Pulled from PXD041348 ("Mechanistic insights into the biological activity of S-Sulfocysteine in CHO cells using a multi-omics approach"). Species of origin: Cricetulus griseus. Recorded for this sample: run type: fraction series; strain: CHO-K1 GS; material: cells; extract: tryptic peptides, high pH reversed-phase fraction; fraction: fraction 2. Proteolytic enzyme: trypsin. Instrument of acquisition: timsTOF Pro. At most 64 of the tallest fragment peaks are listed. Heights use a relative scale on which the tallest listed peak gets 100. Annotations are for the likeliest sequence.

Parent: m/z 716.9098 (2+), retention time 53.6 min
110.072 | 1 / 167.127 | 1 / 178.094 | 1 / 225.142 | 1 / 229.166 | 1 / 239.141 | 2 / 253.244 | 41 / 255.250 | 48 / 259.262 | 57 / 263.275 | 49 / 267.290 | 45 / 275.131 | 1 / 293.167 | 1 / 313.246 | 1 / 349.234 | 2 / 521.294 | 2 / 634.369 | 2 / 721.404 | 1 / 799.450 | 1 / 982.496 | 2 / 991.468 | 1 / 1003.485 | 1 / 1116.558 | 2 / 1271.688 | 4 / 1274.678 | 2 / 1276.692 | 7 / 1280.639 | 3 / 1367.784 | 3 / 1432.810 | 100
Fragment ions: {"y5": 799.45, "b2 +[TMTpro]-SE": 521.29, "b3 +I": 634.37, "b4 +S": 721.40, "b7 +SSS": 982.50, "parent": 1432.81}
Sequence: [TMTpro]-SEISSSSK[TMTpro]
Probability: 90%
Modifications: a TMTpro tag on the N-terminus and a TMTpro tag on K8 | Intensity explained: 28% | Backbone bonds with an ion: 4 of 7 | From protein: PWWP domain containing 3B (Pwwp3b, A0A8C2LVS9) | Position in protein: 23-30 | Order taken from the database: S1-E2